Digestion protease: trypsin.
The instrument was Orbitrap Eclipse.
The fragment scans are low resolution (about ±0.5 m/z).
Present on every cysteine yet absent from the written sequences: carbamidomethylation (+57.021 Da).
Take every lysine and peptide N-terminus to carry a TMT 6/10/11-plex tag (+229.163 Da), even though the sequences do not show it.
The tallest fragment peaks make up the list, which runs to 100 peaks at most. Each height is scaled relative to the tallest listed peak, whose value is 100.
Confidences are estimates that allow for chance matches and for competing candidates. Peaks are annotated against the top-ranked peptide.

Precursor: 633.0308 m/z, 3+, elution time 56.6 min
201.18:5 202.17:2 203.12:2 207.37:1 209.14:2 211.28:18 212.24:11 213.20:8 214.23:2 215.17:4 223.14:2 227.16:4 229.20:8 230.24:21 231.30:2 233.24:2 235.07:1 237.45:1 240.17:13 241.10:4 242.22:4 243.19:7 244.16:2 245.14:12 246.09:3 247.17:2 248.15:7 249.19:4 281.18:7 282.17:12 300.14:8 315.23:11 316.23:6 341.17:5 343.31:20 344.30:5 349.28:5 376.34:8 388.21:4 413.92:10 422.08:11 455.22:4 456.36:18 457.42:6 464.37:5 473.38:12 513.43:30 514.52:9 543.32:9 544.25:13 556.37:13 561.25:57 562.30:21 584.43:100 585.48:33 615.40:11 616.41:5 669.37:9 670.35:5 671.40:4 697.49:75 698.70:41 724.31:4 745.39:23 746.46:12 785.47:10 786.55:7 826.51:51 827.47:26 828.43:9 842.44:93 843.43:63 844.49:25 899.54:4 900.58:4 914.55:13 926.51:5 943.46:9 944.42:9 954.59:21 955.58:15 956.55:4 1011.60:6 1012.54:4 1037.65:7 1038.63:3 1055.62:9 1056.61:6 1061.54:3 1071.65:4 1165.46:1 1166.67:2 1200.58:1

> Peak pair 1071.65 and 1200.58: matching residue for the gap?
The gap amounts to 128.93; the matching residue is glutamate (E) at residue mass 129.04.

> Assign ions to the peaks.
464.37 → y4
561.25 → y5
281.18 → y5++
745.39 → y7
842.44 → y8
422.08 → y8++
943.46 → y9
1071.65 → y10
1200.58 → y11
343.31 → b1
456.36 → b2
513.43 → b3
584.43 → b4
697.49 → b5
826.51 → b6
954.59 → b7
1055.62 → b8
669.37 → b11++
245.14 → y2-NH3
543.32 → y5-H2O
544.25 → y5-NH3
1037.65 → b8-H2O
556.37 → a4
315.23 → a1 or y3-H2O
457.42 → b2 isotope
514.52 → b3 isotope
562.30 → y5 isotope
585.48 → b4 isotope
746.46 → y7 isotope
827.47 → b6 isotope
843.43 → y8 isotope
955.58 → b7 isotope
1056.61 → b8 isotope

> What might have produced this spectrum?
LLGALEQTPLAPMASR, confident

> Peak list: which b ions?
b1, b2, b3, b4, b5, b6, b7, b8 and b11.

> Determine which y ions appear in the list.
y4, y5, y7, y8, y9, y10 and y11.

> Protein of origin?
Myosin XVB (Myo15b, I7HPW8), residues 1615 to 1630.

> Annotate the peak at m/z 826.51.
m/z: 826.51 | Ion: b6 | Description: the first 6 residues (LLGALE), charge 1+